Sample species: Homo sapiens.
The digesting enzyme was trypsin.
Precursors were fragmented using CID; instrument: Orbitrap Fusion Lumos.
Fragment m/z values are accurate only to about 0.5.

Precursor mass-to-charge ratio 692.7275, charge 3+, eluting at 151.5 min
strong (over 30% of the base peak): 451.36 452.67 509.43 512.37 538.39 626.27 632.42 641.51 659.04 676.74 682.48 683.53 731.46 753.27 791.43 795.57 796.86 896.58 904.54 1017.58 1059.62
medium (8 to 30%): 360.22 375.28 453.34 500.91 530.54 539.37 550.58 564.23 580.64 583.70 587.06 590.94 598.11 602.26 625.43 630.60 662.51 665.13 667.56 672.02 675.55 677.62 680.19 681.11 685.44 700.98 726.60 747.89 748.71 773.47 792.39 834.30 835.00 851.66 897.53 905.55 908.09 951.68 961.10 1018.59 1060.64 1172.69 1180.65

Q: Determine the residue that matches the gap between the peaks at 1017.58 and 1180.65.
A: Here the gap is 163.07, a match for tyrosine (Y) with its residue mass of 163.06.

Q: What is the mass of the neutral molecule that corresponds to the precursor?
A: In daltons, 2075.161, from (m/z − 1.00728) × 3.

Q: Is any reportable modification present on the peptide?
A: Yes, it bears a TMTpro tag on the N-terminus.

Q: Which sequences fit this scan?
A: {"[TMTpro]-DLEEILYTLGLHLSR": "confident, 99%"}

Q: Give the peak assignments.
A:
mz,ion
375.28,y3
512.37,y4
530.54,y9++
587.06,y10++
590.94,b7++
625.43,y5
632.42,b8-H2O++
641.51,b8++
662.51,b3
682.48,y6
683.53,y6 M+1
726.60,b10++
773.47,b4-H2O
791.43,b4
792.39,b4 M+1
795.57,y7
851.66,b12++
896.58,y8
897.53,y8 M+1
904.54,b5
905.55,b5 M+1
908.09,b13++
951.68,b14++
1017.58,b6
1018.59,b6 M+1
1059.62,y9
1060.64,y9 M+1
1172.69,y10
1180.65,b7